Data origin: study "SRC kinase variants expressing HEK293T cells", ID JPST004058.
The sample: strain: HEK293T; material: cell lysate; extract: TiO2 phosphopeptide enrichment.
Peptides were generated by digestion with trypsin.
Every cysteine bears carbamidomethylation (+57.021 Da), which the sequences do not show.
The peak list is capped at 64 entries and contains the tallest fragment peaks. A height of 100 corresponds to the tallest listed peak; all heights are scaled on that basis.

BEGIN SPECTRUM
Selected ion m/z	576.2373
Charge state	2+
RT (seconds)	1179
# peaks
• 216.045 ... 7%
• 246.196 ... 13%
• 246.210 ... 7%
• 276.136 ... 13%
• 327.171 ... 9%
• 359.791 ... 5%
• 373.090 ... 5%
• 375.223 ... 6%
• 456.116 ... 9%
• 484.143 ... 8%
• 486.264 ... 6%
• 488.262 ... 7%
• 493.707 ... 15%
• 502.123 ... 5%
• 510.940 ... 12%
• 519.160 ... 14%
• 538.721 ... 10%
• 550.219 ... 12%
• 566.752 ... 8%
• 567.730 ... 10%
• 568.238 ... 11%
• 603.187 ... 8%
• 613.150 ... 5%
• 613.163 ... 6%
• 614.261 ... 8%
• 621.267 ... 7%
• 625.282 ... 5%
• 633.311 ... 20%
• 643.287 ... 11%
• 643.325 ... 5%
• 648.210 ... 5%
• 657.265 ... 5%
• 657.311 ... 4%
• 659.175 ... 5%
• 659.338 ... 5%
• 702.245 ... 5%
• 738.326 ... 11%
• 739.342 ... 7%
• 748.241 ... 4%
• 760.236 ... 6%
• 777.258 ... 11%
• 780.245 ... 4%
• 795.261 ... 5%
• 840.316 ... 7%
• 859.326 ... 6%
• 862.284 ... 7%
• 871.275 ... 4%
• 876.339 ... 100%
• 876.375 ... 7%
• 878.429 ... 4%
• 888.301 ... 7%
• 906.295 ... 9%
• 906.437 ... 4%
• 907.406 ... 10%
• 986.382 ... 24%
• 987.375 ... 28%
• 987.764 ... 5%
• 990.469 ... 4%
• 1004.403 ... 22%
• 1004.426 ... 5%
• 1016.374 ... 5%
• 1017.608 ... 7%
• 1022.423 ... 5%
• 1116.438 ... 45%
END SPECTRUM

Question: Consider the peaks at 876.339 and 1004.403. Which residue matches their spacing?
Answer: The difference is 128.064, which corresponds to glutamine (Q), residue mass 128.059.

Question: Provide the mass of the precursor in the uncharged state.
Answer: By the relation M = (m/z − 1.00728) × 2, M is 1150.460 Da.

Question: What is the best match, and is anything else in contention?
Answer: FQY(+79.97)EEEVK
Confidence: near certain

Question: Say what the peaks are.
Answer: 876.339 [y6] | 987.375 [y7-NH3] | 986.382 [y7-H2O] | 1004.403 [y7] | 633.311 [y5] | 493.707 [y7-H2O^2] | 519.160 [b3] | 276.136 [b2] | 777.258 [b5] | 567.730 [parent-NH3^2] | 906.295 [b6] | 486.264 [y4-H2O] | 859.326 [y6-NH3] | 760.236 [b5-NH3] | 375.223 [y3] | 648.210 [b4] | 502.123 [int Y(+79.97)EE]

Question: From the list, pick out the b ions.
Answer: b2, b3, b4, b5 and b6.

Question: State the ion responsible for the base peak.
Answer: The ion y6 gives the peak at m/z 876.339; it corresponds to the last 6 residues (YEEEVK), charge 1+.

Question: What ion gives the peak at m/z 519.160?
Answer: The peak at m/z 519.160 is the ion b3, which here means the first 3 residues (FQY), charge 1+.

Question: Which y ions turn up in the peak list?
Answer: y3, y5, y6 and y7.